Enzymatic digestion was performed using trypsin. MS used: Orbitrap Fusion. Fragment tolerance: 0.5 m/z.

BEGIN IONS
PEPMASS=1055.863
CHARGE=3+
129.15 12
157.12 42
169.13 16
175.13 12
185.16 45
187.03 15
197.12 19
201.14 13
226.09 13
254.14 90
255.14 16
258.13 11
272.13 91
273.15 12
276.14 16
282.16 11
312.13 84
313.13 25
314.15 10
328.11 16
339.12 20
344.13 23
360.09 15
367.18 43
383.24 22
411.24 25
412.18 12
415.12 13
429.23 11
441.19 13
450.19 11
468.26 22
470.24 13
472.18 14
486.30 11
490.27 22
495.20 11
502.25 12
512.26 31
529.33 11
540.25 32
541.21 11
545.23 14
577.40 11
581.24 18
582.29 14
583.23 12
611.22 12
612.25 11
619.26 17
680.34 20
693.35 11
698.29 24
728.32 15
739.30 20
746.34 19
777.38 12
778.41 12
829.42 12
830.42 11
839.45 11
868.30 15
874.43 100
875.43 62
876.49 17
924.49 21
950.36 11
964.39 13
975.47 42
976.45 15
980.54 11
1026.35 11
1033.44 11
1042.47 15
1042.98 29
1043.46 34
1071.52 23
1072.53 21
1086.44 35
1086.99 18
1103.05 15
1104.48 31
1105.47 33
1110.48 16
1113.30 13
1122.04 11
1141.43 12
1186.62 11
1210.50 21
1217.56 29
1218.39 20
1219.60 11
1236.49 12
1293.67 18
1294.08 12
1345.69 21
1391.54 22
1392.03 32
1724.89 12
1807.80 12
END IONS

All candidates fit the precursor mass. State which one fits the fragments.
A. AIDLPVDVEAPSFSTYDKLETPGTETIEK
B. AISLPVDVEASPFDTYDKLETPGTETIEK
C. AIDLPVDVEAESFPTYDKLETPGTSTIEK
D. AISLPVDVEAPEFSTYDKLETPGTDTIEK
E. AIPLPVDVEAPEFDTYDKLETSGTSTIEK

It is B, AISLPVDVEASPFDTYDKLETPGTETIEK. Match counts for b and y ions: 11 for A, 18 for B, 5 for C, 10 for D and 10 for E.

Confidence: 99%
Fragment annotation: a2 = 157.12 | b2 = 185.16 | b3-H2O = 254.14 | y2-H2O = 258.13 | b3 = 272.13 | y2 = 276.14 | b4-H2O = 367.18 | y4 = 490.27 | b6 = 581.24 | y5 = 619.26 | y7 = 777.38 | y8 = 874.43 | y8 isotope = 875.43 | b9 = 924.49 | y9 = 975.47 | y9 isotope = 976.45 | y18 2+ = 1042.98 | y19 2+ = 1086.44 | b20-H2O 2+ = 1086.99 | y10 = 1104.48 | y20 2+ = 1122.04 | y11 = 1217.56 | y11 isotope = 1218.39 | y12 = 1345.69 | y15 = 1724.89